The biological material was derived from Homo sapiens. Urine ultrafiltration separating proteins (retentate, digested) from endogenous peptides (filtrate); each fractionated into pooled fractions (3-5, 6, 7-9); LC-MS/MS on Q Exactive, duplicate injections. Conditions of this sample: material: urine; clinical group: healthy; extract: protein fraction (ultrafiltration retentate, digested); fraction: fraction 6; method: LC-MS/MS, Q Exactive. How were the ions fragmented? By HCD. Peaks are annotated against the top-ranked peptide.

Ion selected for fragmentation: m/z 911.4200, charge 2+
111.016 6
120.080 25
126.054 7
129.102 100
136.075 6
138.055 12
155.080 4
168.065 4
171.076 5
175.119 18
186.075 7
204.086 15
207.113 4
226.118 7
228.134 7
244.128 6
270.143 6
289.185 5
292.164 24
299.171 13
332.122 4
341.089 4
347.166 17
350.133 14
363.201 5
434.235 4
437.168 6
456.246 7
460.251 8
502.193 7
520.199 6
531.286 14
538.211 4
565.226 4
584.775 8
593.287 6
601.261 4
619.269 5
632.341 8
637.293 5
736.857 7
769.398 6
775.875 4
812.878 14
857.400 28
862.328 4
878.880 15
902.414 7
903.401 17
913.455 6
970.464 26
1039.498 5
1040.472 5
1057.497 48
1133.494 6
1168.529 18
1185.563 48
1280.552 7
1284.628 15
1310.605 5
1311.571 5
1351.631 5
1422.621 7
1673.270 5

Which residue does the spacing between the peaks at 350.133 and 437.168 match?
The gap is 87.035, which matches serine (S), residue mass 87.032.

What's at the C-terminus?
R, that is, arginine.

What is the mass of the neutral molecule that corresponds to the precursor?
Neutral mass = 2 × (m/z − 1.00728) = 1820.825 Da.

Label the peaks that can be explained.
175.119 [y1+ +R], 347.166 [y3+ +GD], 460.251 [y4+ +L], 531.286 [y5+ +A], 632.341 [y6+ +T], 769.398 [y7+ +H], 913.455 [y9+ +GS], 970.464 [y10+ +G], 1057.497 [y11+ +S], 1185.563 [y12+ +Q], 593.287 [y12++], 1284.628 [y13+ +V], 736.857 [y15++ +ST], 350.133 [b3+ +FSD], 437.168 [b4+ +S], 538.211 [b5+ +T], 637.293 [b6+ +V], 1039.498 [y11-H2O+], 1040.472 [y11-NH3+], 1168.529 [y12-NH3+], 584.775 [y12-NH3++], 332.122 [b3-H2O+], 520.199 [b5-H2O+], 619.269 [b6-H2O+], 207.113 [a2+], 902.414 [prec-H2O++], 228.134 [internal VQ], 120.080 [immonium F]

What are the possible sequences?
FSDSTVQSGGSHTALGDR
Assignment confidence: confident

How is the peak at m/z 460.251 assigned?
m/z: 460.251 | Ion: y4+ | Description: the last 4 residues (LGDR), charge 1+

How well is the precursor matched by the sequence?
The m/z should be 911.4217 in theory, so the error is -1.9 ppm.

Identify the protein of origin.
Protein HEG homolog 1 (HEG1, Q9ULI3), residues 488 to 505.

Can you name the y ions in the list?
y1, y3, y4, y5, y6, y7, y9, y10, y11, y12, y13 and y15.